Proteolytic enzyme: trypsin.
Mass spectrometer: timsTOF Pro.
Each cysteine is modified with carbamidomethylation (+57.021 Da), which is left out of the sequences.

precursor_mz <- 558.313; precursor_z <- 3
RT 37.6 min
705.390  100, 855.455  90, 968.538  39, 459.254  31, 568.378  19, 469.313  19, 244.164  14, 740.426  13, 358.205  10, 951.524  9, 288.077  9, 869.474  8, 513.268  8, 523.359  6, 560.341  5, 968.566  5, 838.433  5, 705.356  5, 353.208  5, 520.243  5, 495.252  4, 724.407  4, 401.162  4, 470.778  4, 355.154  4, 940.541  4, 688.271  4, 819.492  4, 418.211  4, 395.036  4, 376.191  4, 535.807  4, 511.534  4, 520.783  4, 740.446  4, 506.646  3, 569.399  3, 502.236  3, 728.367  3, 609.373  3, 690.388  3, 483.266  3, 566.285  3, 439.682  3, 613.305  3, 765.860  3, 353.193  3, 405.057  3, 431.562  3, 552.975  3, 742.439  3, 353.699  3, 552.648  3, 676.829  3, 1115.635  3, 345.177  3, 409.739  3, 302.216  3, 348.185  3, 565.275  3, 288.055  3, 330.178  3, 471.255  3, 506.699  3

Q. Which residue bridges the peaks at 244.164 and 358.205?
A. gap=114.041; residue=asparagine (N); residue mass=114.043

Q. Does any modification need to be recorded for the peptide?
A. No modifications to list.

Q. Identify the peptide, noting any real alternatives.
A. KVQLVGDDLFVTNPK (0.99)

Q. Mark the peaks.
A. y2 = 244.164; y3 = 358.205; y4 = 459.254; y6 = 705.390; y7²⁺ = 409.739; b4 = 469.313; b5 = 568.378; b7 = 740.426; b8 = 855.455; b9 = 968.538; b8-NH3 = 838.433; a9 = 940.541; GDDL internal = 401.162

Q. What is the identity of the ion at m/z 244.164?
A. m/z 244.164 corresponds to y2, i.e. the last 2 residues (PK), charge 1+.

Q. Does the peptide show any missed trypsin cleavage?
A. Cleavage did not occur after K1; the total is 1.

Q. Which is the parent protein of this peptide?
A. Enolase (eno, B8GW68), residues 306 to 320.

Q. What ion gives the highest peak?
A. At m/z 705.390: y6, corresponding to the last 6 residues (FVTNPK), charge 1+.